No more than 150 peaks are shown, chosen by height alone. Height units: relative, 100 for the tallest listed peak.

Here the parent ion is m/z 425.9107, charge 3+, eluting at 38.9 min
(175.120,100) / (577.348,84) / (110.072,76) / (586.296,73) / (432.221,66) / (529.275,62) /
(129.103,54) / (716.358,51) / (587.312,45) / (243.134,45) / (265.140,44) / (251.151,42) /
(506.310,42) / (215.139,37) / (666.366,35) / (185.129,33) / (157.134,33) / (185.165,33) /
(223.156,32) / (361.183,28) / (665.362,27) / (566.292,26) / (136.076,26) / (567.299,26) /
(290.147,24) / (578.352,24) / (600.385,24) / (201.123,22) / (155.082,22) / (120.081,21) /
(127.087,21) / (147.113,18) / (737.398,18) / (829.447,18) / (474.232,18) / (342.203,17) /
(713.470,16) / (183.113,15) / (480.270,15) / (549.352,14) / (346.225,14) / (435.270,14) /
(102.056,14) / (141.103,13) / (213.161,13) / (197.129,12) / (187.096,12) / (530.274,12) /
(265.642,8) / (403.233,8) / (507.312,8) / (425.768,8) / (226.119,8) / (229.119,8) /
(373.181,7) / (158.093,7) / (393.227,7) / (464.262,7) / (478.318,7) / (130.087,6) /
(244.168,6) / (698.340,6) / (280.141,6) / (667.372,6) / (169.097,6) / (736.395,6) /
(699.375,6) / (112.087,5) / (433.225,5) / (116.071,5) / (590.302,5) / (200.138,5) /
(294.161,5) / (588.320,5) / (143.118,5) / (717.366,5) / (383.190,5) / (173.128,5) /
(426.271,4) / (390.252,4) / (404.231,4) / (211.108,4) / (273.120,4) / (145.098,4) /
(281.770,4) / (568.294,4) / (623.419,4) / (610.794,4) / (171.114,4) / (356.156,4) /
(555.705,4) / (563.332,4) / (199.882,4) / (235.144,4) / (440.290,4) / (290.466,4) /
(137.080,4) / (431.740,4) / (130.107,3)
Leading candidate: HLLAAALGPAGER (confidence 0.99)
Formula: C56H94N18O16
Theoretical neutral mass: 1274.7095 Da
Explained intensity: 52%
From protein: Kelch repeat and BTB domain-containing protein 11 (KBTBD11, O94819)
Protein positions: 295-307
Taxon: Homo sapiens
Precursor neutral mass: 1274.710 Da
Cleavage: one end was not made by the enzyme
Peak annotations: 175.120 y1, 577.348 b6, 110.072 imm(H), 586.296 y6, 432.221 y4, 529.275 y5, 265.140 y5++, 251.151 b2, 506.310 b5, 185.129 internal LA, 157.134 internal LA-CO, 223.156 a2, 361.183 y3, 578.352 b6 isotope, 155.082 internal GP, 127.087 internal GP-CO, 549.352 a6, 346.225 b3-H2O, 435.270 b4, 102.056 imm(E), 141.103 internal PA-CO, 530.274 y5 isotope, 265.642 y5++ isotope, 507.312 b5 isotope, 226.119 internal GPA, 158.093 y1-NH3, 478.318 a5, 169.097 internal PA, 699.375 y7, 112.087 imm(R-NH3), 433.225 y4 isotope, 143.118 internal LG-CO, 171.114 internal LG

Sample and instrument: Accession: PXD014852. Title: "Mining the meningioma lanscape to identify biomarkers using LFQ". The sample was sourced from Homo sapiens. The sample: material: brain tumor tissue; clinical group: meningioma. Protease: trypsin. MS2 spectra: HCD, acquired on Q Exactive.